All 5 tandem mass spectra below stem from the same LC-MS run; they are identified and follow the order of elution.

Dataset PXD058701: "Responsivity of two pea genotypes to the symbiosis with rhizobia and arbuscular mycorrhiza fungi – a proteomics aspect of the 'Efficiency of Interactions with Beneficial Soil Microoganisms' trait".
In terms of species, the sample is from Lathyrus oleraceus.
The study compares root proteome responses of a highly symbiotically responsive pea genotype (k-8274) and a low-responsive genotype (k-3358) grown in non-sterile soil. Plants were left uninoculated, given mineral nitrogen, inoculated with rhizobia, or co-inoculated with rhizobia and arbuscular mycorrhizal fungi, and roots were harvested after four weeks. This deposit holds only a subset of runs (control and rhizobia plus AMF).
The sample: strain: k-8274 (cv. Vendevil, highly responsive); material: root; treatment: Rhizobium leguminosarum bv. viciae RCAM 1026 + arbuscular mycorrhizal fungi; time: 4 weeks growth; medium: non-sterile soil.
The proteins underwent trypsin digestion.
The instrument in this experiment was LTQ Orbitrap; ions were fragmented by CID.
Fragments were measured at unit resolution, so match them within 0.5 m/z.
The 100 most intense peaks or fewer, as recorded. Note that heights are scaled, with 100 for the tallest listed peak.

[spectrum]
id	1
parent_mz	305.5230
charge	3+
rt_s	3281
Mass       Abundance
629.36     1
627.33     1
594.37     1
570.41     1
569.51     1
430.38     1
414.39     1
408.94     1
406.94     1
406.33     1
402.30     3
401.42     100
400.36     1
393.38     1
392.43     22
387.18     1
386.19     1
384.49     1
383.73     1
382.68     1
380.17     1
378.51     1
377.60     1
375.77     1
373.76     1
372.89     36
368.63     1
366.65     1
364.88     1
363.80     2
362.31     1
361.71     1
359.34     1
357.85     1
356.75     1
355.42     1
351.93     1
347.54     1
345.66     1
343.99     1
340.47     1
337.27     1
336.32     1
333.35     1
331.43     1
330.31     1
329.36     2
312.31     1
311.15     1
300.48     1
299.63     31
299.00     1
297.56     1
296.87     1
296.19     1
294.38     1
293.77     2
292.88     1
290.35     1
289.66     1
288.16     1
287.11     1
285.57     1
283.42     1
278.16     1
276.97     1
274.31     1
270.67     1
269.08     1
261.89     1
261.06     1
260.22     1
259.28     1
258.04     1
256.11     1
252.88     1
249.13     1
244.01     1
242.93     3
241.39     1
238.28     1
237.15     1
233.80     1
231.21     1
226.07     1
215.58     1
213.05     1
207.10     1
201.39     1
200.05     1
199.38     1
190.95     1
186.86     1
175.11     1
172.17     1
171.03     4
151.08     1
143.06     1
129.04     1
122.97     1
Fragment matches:
y7 2+: 372.89
y8 2+: 401.42
b2: 171.03
y7-H2O 2+: 363.80
y8-H2O 2+: 392.43
precursor-H2O 3+: 299.63
Rank 1: IGSAGVVRR
Confidence: 90%
Order not shown by the fragments: S3-R9

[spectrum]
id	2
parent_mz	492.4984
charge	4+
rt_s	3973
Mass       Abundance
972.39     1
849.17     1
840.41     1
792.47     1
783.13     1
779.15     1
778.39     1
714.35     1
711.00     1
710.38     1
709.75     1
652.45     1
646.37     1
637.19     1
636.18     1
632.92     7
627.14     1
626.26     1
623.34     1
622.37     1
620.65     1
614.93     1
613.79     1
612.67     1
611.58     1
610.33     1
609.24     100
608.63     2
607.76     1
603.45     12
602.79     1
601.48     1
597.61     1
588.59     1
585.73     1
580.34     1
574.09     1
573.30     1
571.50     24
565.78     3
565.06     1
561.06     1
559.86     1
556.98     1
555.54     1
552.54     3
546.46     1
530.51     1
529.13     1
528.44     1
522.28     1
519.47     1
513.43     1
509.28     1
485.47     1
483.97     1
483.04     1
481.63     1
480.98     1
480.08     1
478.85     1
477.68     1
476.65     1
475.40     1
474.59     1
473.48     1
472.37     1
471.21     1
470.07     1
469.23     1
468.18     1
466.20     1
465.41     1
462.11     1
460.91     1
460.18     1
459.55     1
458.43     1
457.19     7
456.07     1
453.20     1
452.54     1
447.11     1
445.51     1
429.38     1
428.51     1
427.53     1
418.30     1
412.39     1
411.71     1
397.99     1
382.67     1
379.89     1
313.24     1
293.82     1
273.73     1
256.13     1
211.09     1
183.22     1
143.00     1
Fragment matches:
y14 3+: 552.54
y15 3+: 571.50
y17 3+: 632.92
y16-NH3 3+ or y16-H2O 3+: 603.45
y10 2+ or y16 3+: 609.24
Rank 1: AALGVHDSAYENHNKVNK
Confidence: 90%
Order not shown by the fragments: A2-L3, V5-K18

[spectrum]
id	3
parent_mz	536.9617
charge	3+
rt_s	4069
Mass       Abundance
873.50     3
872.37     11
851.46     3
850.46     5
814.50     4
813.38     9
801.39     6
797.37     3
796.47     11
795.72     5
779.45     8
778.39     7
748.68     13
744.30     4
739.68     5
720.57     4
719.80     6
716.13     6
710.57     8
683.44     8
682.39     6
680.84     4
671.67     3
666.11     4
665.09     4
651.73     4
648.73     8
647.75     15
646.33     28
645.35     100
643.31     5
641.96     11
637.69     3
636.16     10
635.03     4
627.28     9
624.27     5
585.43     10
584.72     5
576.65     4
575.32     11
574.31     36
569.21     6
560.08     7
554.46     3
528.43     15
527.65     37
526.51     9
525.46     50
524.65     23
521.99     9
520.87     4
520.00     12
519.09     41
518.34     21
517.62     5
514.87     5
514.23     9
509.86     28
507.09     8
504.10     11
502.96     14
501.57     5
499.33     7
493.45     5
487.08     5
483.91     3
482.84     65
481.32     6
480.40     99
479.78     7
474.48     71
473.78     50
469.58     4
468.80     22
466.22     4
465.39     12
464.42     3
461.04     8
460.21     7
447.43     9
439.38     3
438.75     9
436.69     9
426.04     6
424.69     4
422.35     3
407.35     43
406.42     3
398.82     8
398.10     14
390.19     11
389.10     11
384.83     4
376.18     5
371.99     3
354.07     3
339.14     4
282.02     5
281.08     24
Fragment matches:
y5: 574.31
y6: 645.35
y8: 813.38
y8 2+: 407.35
y11 2+: 585.43
y12 2+: 636.16
y14 3+: 480.40
y15 2+: 748.68
b4: 339.14
b7: 682.39
b8: 796.47
b9 2+: 447.43
b10 2+: 482.84
b11 2+: 518.34
b14 2+: 683.44
b10-H2O 2+: 473.78
y5 M+1: 575.32
y6 M+1: 646.33
b8 M+1: 797.37
y8 M+1: 814.50
Rank 1: IGPATNKNPAATTQPK
Confidence: 99%
Order not shown by the fragments: P3-A4, N6-K7, T12-Q14, P15-K16

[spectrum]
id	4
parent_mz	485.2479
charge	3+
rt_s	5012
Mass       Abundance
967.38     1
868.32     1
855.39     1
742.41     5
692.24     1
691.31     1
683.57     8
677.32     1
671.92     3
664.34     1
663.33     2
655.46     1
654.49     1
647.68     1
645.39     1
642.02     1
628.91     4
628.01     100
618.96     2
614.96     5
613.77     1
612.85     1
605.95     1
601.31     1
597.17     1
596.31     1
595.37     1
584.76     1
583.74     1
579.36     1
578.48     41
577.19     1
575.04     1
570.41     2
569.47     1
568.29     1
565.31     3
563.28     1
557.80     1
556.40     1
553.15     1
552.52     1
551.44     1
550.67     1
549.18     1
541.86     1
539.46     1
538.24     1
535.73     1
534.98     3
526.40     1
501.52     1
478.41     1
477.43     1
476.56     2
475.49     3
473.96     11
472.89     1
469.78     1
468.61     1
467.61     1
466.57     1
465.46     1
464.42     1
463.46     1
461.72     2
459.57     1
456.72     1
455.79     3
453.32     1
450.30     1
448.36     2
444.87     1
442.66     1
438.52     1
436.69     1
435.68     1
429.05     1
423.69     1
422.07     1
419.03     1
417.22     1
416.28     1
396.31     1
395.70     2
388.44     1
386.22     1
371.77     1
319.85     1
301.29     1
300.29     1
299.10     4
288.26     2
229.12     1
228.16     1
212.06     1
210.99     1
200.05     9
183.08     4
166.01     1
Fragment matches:
y9 2+: 534.98
y10 2+: 578.48
y11 2+: 628.01
b2: 200.05
b3: 299.10
b2-NH3: 183.08
Rank 1: AQVSYDSASKELR
Confidence: 90%
Order not shown by the fragments: A1-Q2, Y5-R13

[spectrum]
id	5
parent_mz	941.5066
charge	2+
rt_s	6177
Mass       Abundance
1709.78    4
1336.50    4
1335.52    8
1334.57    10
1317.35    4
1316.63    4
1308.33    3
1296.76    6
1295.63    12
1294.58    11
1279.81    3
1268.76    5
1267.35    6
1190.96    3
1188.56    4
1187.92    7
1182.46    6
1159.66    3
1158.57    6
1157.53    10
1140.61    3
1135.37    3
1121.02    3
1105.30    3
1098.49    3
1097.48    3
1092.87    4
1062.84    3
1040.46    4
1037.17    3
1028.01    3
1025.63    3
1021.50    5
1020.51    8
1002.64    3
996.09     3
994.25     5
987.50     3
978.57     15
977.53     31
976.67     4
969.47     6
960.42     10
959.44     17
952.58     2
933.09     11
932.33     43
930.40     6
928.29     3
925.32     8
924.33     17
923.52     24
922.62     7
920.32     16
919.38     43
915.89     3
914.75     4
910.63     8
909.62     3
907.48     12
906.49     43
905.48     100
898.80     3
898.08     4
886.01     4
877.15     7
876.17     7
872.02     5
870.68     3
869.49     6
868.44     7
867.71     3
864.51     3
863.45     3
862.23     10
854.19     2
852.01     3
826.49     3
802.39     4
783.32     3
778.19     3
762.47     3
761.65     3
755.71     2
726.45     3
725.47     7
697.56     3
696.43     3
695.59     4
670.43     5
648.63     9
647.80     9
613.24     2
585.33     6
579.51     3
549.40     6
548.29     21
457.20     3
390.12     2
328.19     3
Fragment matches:
y4: 548.29
y7: 905.48
y8: 1020.51
y9: 1157.53
y10: 1294.58
y10 2+: 647.80
b6: 725.47
b7: 862.23
b8: 977.53
b11: 1334.57
y9-NH3: 1140.61
b8-H2O: 959.44
b11-H2O: 1316.63
precursor-H2O 2+: 932.33
y4 M+1: 549.40
b6 M+1: 726.45
y7 M+1: 906.49
b8-H2O M+1: 960.42
b8 M+1: 978.57
y8 M+1: 1021.50
y9 M+1: 1158.57
b11 M+1: 1335.52
Rank 1: LFVLDHHDPLFPYLR
Confidence: 99%
Order not shown by the fragments: L1-D5, P9-F11, P12-R15